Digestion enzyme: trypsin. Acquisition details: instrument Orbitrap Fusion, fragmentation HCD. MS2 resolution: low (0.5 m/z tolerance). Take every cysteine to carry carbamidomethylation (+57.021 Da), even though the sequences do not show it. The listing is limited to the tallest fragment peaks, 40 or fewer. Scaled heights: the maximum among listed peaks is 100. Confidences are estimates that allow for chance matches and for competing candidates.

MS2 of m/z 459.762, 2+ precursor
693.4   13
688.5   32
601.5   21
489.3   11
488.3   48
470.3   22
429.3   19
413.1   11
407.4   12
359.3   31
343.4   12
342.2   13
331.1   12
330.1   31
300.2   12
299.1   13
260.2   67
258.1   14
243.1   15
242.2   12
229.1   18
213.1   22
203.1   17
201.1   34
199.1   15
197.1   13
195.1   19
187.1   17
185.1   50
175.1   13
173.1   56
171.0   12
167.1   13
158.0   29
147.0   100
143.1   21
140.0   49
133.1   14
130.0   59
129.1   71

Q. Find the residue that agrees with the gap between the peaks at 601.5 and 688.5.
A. For a gap of 87.0, the match is serine (S), with residue mass 87.0.

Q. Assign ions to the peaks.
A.
147.0	y1 +K
260.2	y2 +L
359.3	y3 +V
488.3	y4 +E
601.5	y5 +L
688.5	y6 +S
129.1	y1-H2O
242.2	y2-H2O
243.1	y2-NH3
470.3	y4-H2O
213.1	b2-H2O
413.1	b4-H2O
203.1	a2
489.3	y4 13C

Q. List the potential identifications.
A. ETSLEVLK (0.99)

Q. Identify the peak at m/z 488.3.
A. Ion: y4. m/z: 488.3. Corresponds to the last 4 residues (EVLK), charge 1+.

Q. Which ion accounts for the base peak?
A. For m/z 147.0, the assignment is y1: the last residue (K), charge 1+.

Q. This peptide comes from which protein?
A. Maestro heat like repeat family member 2B (MROH2B, A0A8D1GKI3), residues 430 to 437; number of other genes with the same peptide: 1.

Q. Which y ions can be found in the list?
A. y1, y2, y3, y4, y5 and y6.